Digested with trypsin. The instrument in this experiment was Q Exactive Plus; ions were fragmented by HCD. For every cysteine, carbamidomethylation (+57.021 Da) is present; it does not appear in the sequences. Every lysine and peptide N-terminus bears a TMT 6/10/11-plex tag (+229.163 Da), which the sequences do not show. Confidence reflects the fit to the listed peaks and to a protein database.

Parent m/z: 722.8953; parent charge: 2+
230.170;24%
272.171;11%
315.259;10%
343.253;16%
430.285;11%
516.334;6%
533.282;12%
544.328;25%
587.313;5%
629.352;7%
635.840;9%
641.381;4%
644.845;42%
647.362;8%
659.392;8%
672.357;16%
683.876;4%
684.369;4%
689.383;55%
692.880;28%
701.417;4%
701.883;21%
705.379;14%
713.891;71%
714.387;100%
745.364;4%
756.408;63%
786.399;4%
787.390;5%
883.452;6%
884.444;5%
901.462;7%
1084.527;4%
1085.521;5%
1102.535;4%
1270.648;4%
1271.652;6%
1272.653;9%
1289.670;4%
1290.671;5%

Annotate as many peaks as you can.
ion	m/z
tag ion	230.170
y2	272.171
a1	315.259
b1	343.253
b2	430.285
a3	516.334
b3	544.328
b9^2	587.313
b10^2	635.840
b4	641.381
y6-NH3	672.357
y6	689.383
p-H2O^2	713.891
p-NH3^2	714.387
b5	756.408
y7-NH3	787.390
y8-NH3	884.444
y8	901.462
y10-H2O	1084.527
y10-H2O iso1	1085.521
y10	1102.535

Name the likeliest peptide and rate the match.
LSNPN(+0.98)GGFRPR
Match confidence: high
Close rivals: -

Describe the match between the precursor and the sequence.
The calculated value is m/z 722.8966, and the resulting error is -1.7 ppm.

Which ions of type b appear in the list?
b1, b2, b3, b4, b5, b9 and b10.

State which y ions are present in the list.
y2, y6, y8 and y10.